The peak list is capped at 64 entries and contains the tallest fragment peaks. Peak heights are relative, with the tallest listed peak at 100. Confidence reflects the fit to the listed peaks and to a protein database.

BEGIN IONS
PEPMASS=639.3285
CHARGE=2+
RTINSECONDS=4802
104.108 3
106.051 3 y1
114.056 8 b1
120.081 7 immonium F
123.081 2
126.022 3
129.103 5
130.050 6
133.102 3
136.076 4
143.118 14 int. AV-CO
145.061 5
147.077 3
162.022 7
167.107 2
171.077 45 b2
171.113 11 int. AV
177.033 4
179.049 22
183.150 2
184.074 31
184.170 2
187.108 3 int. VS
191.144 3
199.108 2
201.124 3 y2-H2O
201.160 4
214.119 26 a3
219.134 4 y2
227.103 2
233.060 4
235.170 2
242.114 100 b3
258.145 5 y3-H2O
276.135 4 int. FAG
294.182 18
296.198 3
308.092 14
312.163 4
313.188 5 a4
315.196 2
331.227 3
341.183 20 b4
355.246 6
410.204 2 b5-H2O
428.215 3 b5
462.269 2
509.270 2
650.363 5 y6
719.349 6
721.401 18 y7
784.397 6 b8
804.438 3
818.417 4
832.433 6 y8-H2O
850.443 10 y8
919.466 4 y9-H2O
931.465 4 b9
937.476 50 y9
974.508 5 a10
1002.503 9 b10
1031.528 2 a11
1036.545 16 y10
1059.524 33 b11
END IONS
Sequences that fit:
1. [+42.0106]-AGAVSEARFAGLS - 0.99
PTMs: acetylation on the N-terminus
Calculated mass: 1276.6412 Da
Intensity explained: 69%
Protein's organism: Mus musculus
Measured neutral mass: 1276.642 Da
Stretches of unproven order: none

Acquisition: Origin (species): Mus musculus. Conditions of this sample: material: liver; strain: C57BL/KS; genotype: Lepr db/+; health: lean control; time: age 15 weeks. Protease treatment was omitted before the peptides were measured. Precursor fragmentation: HCD.